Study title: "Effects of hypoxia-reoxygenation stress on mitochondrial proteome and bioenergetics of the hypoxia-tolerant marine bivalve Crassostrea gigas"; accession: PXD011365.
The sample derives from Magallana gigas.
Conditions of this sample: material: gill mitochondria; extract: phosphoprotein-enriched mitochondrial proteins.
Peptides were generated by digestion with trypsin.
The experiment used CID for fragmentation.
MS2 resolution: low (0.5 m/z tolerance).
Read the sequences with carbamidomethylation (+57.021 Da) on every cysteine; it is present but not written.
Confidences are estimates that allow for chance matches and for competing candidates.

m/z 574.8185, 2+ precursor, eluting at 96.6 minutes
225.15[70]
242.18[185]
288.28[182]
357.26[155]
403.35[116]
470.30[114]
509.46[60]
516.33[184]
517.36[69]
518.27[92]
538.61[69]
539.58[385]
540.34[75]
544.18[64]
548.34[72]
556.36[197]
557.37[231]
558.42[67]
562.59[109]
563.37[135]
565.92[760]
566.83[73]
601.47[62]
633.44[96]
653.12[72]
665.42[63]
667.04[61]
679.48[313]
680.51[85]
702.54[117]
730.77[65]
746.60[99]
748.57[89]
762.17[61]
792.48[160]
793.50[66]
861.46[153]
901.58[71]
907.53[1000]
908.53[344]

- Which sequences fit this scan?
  {"IQDLYIDLR": "99%"}

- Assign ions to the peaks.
  b2-17	225.15
b2	242.18
y2	288.28
b3	357.26
y3	403.35
b4	470.30
y8-18(2+)	509.46
y4	516.33
y4 isotope	517.36
y8(2+)	518.27
precursor-18(2+)	565.92
b5	633.44
y5	679.48
y5 isotope	680.51
b6	746.60
y6	792.48
y6 isotope	793.50
b7	861.46
y7	907.53
y7 isotope	908.53

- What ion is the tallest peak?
  m/z 907.53, ion y7, the last 7 residues (DLYIDLR), charge 1+.